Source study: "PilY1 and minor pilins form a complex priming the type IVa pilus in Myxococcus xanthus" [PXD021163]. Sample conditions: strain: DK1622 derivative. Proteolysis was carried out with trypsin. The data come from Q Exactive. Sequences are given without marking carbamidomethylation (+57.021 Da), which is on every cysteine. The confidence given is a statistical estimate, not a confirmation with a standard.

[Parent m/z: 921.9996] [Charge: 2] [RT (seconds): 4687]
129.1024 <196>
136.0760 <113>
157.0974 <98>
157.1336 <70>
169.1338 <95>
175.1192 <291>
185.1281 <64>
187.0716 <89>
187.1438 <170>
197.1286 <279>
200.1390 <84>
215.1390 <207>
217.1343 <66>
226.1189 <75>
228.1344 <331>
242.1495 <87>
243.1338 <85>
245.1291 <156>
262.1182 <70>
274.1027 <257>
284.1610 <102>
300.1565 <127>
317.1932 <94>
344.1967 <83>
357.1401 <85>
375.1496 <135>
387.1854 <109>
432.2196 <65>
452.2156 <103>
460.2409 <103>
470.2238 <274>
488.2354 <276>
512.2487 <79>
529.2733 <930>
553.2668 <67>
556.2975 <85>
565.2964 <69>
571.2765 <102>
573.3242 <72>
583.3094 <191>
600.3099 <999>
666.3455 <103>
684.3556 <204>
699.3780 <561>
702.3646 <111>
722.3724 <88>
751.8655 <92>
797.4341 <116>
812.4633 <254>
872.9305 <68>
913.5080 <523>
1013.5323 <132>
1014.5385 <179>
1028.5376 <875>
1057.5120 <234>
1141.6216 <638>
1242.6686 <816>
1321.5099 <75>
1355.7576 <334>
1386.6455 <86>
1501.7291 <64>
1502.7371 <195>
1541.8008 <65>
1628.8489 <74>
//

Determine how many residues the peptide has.
It has 18 residues.

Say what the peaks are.
600.31 y6
529.27 y5
1028.54 y10
1242.67 y12
1141.62 y11
699.38 y7
913.51 y9
1355.76 y13
175.12 y1
197.13 b2-H2O
488.24 b5
470.22 b5-H2O
274.10 int(SGE)
812.46 y8
215.14 b2
684.36 b7-H2O
583.31 b6-H2O
187.14 a2
375.15 int(TSGE)
300.16 int(GEL)
797.43 b8-H2O
702.36 b7
387.19 int(SGEL)
460.24 a5
284.16 b3-H2O
187.07 int(GE)
243.13 int(EL)
512.25 y5-NH3
226.12 int(PAG)
1628.85 y16
432.22 y4

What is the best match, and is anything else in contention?
LTSGELTLDTLVAPAGER
Certainty: very likely, 90%

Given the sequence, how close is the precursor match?
Error +6.1 ppm vs. calculated m/z 921.9940.

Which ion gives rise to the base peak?
m/z 600.3099, ion y6, the last 6 residues (APAGER), charge 1+.